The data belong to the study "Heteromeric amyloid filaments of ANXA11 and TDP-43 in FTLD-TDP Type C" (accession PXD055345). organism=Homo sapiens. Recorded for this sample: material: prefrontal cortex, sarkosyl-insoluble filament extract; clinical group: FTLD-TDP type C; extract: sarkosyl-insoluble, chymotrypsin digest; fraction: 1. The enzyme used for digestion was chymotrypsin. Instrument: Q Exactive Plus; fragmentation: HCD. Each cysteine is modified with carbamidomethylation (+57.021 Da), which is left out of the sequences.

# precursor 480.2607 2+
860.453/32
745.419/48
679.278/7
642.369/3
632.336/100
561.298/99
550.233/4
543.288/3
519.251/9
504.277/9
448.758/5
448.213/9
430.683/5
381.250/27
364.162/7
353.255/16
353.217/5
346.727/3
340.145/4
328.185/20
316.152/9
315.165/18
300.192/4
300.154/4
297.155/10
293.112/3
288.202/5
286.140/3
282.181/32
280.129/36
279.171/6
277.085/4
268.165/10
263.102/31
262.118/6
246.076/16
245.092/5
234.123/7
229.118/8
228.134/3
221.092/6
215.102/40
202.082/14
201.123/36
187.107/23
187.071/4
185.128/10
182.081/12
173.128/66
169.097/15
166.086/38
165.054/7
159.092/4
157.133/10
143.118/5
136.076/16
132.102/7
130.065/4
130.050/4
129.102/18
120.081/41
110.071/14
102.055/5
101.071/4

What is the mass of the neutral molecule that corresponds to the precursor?
958.507 Da, from (m/z − 1.00728) × 2.

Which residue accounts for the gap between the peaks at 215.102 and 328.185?
Measured gap 113.083 versus residue mass 113.084: a match to leucine or isoleucine (L/I).

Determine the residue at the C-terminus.
L/I (leucine or isoleucine).

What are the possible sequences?
VDLAGSERL 99%

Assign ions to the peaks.
102.06 → immonium E
132.10 → y1
187.11 → a2
215.10 → b2
288.20 → y2
300.15 → int DLA
300.19 → a3
328.19 → b3
504.28 → y4
561.30 → y5
632.34 → y6
745.42 → y7
860.45 → y8

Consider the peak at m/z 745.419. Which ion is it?
The ion at m/z 745.419 is y7, corresponding to the last 7 residues (LAGSERL), charge 1+.

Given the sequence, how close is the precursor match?
Error -1.6 ppm vs. calculated m/z 480.2615.

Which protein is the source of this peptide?
Kinesin-like protein KIF21A (KIF21A, Q7Z4S6), residues 273 to 281 (shared; other genes: 3).

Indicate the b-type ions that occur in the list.
b2 and b3.